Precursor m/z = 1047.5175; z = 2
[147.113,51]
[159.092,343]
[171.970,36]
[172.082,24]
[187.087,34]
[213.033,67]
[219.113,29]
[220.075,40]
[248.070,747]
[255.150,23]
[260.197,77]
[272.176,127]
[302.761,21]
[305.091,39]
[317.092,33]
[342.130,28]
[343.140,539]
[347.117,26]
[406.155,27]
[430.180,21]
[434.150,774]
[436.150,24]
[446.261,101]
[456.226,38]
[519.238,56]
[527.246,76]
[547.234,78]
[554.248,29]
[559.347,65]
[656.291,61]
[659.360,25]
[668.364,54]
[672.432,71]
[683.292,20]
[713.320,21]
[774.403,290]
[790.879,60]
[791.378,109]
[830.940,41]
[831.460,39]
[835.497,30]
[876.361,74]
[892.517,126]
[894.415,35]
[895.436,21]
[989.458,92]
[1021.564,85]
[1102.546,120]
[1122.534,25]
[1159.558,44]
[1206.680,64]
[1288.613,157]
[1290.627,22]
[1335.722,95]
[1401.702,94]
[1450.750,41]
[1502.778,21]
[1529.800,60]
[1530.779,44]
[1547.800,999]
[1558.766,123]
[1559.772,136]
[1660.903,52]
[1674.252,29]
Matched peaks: y1 +K at 147.113, y2 +I at 260.197, y4 +GE at 446.261, y5 +L at 559.347, y6 +L at 672.432, y7 +Y at 835.497, y8 +G at 892.517, y9 +E at 1021.564, y10 +K(+57.02) at 1206.680, y11 +E at 1335.722, y11 2+ at 668.364, y12 +D at 1450.750, y13 +P at 1547.800, y13 2+ at 774.403, y14 +I at 1660.903, y14 2+ at 830.940, b2 +SC(+57.02) at 248.070, b3 +W at 434.150, b4 +I at 547.234, y11-H2O 2+ at 659.360, y13-H2O at 1529.800, y13-NH3 at 1530.779, a2 at 220.075, a3 at 406.155, a4 at 519.238, PDE internal at 342.130, C(+57.02)W internal at 347.117, PDEK(+57.02) internal at 527.246, PDEK(+57.02)E internal at 656.291, imm W at 159.092
Best hit: SC(+57.02)WIPDEK(+57.02)EGYLLGEIK (confidence 0.90)
Modifications: carbamidomethylation on C2 and carbamidomethylation on K8
Theoretical neutral mass: 2093.0139 Da
Precursor mass error: +3.1 ppm
Bond coverage: 14 of 16
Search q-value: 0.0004
Neutral mass: 2093.020 Da
Order taken from the database: S1-C2, G14-E15

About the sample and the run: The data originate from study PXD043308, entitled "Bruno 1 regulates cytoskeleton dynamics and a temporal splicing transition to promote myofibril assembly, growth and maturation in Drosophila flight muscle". Organism: Drosophila melanogaster. Protein cleavage by trypsin. The instrument was Q Exactive HF, and the fragmentation method was HCD.